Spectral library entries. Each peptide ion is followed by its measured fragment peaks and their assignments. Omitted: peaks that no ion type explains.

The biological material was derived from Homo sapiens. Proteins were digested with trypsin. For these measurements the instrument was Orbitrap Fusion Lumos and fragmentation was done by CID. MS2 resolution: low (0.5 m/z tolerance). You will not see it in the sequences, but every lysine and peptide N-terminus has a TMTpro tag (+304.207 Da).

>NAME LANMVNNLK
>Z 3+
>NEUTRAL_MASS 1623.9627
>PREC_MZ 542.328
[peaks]
• 396.64  108 = y4++
• 417.28  231 = b5++
• 451.22  578 = y1
• 452.13  62 = y1 isotope
• 474.26  41 = b6++
• 530.96  549 = b7++
• 536.36  224 = precursor-H2O+++
• 564.41  109 = y2
• 565.29  42 = y2 isotope
• 587.86  1000 = b8++
• 603.26  36 = b3
• 678.40  55 = y3
• 734.35  162 = b4
• 735.40  42 = b4 isotope
• 775.38  112 = y4-NH3
• 792.50  69 = y4
• 833.59  113 = b5
Match probability: 0.99

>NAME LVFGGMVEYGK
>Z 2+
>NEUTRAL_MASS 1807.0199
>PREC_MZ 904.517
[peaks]
• 418.18  604 = b1
• 451.18  216 = y1
• 508.22  407 = y2
• 517.29  671 = b2
• 671.42  598 = y3
• 721.42  150 = b4
• 778.30  264 = b5
• 800.31  498 = y4
• 895.38  653 = precursor-H2O++
• 1137.61  739 = b8
• 1144.51  626 = y8
• 1291.67  1000 = y9
• 1300.49  464 = b9
• 1390.71  626 = y10
Match probability: 0.99